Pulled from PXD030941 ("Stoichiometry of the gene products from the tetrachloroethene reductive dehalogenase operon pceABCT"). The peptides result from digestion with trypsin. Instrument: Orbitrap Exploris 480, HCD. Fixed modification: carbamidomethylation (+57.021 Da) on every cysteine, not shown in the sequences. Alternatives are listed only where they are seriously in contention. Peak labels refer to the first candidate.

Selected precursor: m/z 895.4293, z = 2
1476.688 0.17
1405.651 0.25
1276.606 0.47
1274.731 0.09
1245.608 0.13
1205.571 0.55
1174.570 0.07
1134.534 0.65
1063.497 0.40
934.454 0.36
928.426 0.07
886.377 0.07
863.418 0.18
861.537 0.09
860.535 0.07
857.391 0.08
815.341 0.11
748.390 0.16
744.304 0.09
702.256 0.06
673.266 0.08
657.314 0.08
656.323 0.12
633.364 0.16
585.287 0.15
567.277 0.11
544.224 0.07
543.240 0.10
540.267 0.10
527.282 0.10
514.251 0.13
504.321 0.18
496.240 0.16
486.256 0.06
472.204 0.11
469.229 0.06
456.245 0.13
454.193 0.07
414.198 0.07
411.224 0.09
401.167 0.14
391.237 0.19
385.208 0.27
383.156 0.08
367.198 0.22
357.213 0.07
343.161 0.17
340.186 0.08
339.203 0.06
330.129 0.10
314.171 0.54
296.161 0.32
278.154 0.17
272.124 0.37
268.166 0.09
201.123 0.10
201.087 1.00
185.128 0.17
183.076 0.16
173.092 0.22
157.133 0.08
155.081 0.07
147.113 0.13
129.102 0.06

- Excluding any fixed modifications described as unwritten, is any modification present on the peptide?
  The answer is no.

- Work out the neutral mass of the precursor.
  Using (m/z − 1.00728) × 2, the mass is 1788.844 Da.

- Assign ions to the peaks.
  y1 +K: 147.113
y2 +M: 278.154
y3 +L: 391.237
y4 +L: 504.321
y5 +E: 633.364
y6 +D: 748.390
y7 +D: 863.418
y8 +A: 934.454
y9 +E: 1063.497
y10 +A: 1134.534
y11 +A: 1205.571
y12 +A: 1276.606
y13 +E: 1405.651
y14 +A: 1476.688
b2 +EA: 201.087
b3 +L: 314.171
b4 +A: 385.208
b5 +E: 514.251
b6 +A: 585.287
b7 +A: 656.323
y1-H2O: 129.102
b2-H2O: 183.076
b3-H2O: 296.161
b4-H2O: 367.198
b5-H2O: 496.240
b6-H2O: 567.277
a2: 173.092
a4: 357.213
a5: 486.256
int AL-CO: 157.133
int AL: 185.128
int AEA: 272.124
int AEAA: 343.161

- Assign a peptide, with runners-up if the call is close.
  EALAEAAAEADDELLMK, confident

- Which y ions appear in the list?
  y1, y2, y3, y4, y5, y6, y7, y8, y9, y10, y11, y12, y13 and y14.